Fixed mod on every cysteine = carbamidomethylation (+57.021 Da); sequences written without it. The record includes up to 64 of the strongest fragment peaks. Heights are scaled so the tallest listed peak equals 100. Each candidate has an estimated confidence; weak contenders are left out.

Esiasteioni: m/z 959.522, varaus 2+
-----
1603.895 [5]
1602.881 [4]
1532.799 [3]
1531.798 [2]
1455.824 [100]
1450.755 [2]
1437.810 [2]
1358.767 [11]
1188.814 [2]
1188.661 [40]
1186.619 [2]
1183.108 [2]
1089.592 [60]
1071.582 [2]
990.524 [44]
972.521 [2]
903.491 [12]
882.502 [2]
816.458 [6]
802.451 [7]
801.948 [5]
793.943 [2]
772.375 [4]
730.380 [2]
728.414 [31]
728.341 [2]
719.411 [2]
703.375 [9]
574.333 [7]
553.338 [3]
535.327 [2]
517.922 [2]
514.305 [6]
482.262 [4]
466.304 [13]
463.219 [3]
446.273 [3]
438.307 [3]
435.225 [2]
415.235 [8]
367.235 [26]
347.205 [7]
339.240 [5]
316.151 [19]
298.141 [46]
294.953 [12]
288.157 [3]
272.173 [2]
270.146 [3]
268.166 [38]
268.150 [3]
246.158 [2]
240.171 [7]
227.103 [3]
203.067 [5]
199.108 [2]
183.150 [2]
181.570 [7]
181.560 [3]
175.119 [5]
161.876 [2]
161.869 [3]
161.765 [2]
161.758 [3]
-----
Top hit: DSLFPK[Acetyl]VVSSIEQVTAR 99%
Modified residues: acetylation on K6 | Theoretical neutral mass: 1917.0207 Da | Intensity explained: 87% | Bonds covered: 15 of 16 | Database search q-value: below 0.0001 | Taxon: Saccharomyces cerevisiae
What each peak is: 175.12 y1, 203.07 b2, 240.17 int PK[Acetyl]-28, 246.16 y2, 268.17 int PK[Acetyl], 288.16 a3, 298.14 b3-18, 316.15 b3, 347.21 y3, 367.24 int PK[Acetyl]V, 415.24 int FPK[Acetyl], 435.23 a4, 446.27 y4, 463.22 b4, 466.30 int PK[Acetyl]VV, 514.31 int FPK[Acetyl]V, 553.34 int PK[Acetyl]VVS, 574.33 y5, 703.38 y6, 719.41 y13-18(2+), 728.41 y13(2+), 730.38 b6, 801.95 y14(2+), 802.45 y14(2+)+i, 816.46 y7, 903.49 y8, 972.52 y9-18, 990.52 y9, 1071.58 y10-18, 1089.59 y10, 1188.66 y11, 1358.77 y12, 1437.81 y13-18, 1455.82 y13, 1602.88 y14, 1603.90 y14+i

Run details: Taxonomy: Saccharomyces cerevisiae. Sample conditions: material: cells; medium: medium lacking leucine and uracil. Digestion enzyme: trypsin. For these measurements the instrument was Orbitrap Eclipse and fragmentation was done by HCD.